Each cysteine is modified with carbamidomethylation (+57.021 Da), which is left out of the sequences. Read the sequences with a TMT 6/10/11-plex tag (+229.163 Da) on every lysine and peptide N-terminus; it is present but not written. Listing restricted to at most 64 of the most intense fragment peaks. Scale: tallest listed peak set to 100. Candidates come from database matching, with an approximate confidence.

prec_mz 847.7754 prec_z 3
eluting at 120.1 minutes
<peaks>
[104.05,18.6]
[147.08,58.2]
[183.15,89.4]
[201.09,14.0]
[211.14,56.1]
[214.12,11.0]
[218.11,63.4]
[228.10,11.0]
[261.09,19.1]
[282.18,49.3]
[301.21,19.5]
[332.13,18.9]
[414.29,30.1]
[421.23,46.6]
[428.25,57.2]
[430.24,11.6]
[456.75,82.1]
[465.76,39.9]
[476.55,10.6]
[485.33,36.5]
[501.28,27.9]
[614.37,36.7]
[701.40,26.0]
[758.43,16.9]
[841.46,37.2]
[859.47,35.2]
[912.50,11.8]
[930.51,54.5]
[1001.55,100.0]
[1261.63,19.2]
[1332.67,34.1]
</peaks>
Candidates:
1. AIAESGTAAMEAIMNVNPLPIAQ (99%)
Modified residues: only the fixed ones; Chemical formula: C107[13C]4H186N27[15N]O35S2; Mass error: -5.4 ppm; Share of listed intensity explained: 80%; Backbone bonds with an ion: 14 of 22; Protein match: Uncharacterized protein ces2b (ces2b, A0A8M9PZ17); Neutral mass: 2540.304 Da; Cleavage: one end was not made by the enzyme
Peak labels:
104.05,M immonium
147.08,y1
183.15,int PL-CO
201.09,y2-NH3
211.14,int PL
214.12,int NV
218.11,y2
261.09,int ME
282.18,int PIA
301.21,b1
332.13,int AME
414.29,b2
428.25,y4
485.33,b3
614.37,b4
701.40,b5
758.43,b6
841.46,b7-H2O
859.47,b7
912.50,b8-H2O
930.51,b8
1001.55,b9
1261.63,b11
1332.67,b12

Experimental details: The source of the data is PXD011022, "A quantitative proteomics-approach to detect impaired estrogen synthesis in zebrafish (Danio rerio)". The sample is from Danio rerio. The sample: material: liver; time: 21 days exposure. Protease: trypsin. The mass spectrometer was Q Exactive.